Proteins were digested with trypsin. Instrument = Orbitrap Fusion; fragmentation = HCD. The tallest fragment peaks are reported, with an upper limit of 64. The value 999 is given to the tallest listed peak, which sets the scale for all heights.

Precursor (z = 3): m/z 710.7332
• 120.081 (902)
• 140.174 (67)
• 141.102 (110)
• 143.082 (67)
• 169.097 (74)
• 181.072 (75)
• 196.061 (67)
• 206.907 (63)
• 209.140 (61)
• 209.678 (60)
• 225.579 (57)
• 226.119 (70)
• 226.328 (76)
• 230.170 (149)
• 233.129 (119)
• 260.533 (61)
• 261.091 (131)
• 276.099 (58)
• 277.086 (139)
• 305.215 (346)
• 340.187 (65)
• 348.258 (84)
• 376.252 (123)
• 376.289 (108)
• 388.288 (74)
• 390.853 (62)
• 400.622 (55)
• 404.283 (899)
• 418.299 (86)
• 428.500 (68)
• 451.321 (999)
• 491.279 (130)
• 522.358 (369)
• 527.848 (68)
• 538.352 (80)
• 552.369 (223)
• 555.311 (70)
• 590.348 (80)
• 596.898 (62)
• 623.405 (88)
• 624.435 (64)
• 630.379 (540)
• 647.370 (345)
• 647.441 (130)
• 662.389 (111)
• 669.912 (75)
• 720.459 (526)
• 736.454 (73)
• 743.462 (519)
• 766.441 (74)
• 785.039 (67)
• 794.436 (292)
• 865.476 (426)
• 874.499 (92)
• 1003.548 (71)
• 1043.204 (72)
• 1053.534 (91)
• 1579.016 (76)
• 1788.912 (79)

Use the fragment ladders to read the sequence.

The precursor has m/z 710.7332 and charge 3+, which gives a neutral mass of 2129.178 Da.

y ladder as read from the C-terminus, with water plus a proton (19.018) as the base:
y1 451.321: +432.303 = K(+304.21)
y2 552.369: +101.048 = T
y3 623.405: +71.036 = A
y4 720.459: +97.054 = P
Gap between the last y ion and the whole peptide (MH+): 1409.73 = a gap of unknown composition

b-ion series, N-terminus onward, starting at 1.007 (a proton):
b1 404.283: +403.276 = V with the terminal +304.21
b3 630.379: +226.096 = a mass that would fit E + P
b4 743.462: +113.083 = L/I
b5 874.499: +131.037 = M
b6 1003.548: +129.049 = E

From b 1003.548, y 720.459 and the neutral mass: 407.19 = a gap of unknown composition

Reading, N- to C-terminus: [+304.2071]-V[gap 226.096]LME[gap 407.19]PATK[+304.2071] (unresolved stretches are given as masses). I and L are not distinguished.

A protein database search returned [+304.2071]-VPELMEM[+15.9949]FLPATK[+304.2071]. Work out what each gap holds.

226.096 = PE (calculated 226.095)
407.19 = M[+15.9949]FL (calculated 407.188)
Total: 2129.176 Da calculated, 2129.178 Da from the precursor.

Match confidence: 0.99
Peak annotations:
| m/z | ion |
|---|---|
| 120.081 | F immonium |
| 141.102 | int. PA-CO |
| 169.097 | int. PA |
| 261.091 | int. ME |
| 277.086 | int. EM[+15.9949] |
| 305.215 | cleaved tag |
| 340.187 | int. PEL |
| 376.289 | a1 |
| 404.283 | b1 |
| 451.321 | y1 |
| 552.369 | y2 |
| 623.405 | y3 |
| 630.379 | b3 |
| 720.459 | y4 |
| 743.462 | b4 |
| 874.499 | b5 |
| 1003.548 | b6 |